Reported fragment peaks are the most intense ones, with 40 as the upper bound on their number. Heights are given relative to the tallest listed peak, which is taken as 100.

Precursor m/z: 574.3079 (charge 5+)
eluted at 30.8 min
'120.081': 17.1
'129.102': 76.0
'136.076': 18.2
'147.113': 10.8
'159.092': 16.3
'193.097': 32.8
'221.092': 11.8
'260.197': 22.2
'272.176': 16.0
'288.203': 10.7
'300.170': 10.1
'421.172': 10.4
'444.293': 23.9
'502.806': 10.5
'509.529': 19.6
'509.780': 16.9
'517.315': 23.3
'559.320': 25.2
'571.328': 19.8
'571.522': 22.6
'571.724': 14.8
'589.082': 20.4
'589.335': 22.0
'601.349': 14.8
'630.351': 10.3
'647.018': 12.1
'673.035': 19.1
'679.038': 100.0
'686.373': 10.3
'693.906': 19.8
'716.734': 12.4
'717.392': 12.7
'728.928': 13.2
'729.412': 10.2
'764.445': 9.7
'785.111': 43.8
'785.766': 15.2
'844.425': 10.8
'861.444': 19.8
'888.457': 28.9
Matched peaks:
m/z 147.113: y1 +K
m/z 260.197: y2 +L
m/z 728.928: y13^2+
m/z 764.445: y14^2+ +A
m/z 679.038: y19^3+
m/z 716.734: y20^3+ +L
m/z 221.092: b2 +GY
m/z 421.172: b4 +EA
m/z 129.102: y1-H2O
m/z 193.097: a2
m/z 136.076: immonium Y
m/z 159.092: immonium W
Peptide candidates:
1. GYEALWLPGTDHAGIATQVRVEKDLK	very likely, 90%
PTMs: none
Formula: C129H203N35O39
Calculated mass: 2866.4977 Da
Intensity explained: 40%
Source protein: Valine--tRNA ligase (valS, B2UMS7)
Protein's organism: Akkermansia muciniphila
Measured neutral mass: 2866.503 Da

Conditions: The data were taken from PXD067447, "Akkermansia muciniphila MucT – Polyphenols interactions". The material is from Akkermansia muciniphila ATCC BAA-835. The sample: strain: MucT (ATCC BAA-835); material: cells; medium: basal medium; treatment: vehicle control; time: 12 h. Cleaved with trypsin. MS2 spectra: HCD, acquired on Orbitrap Exploris 480.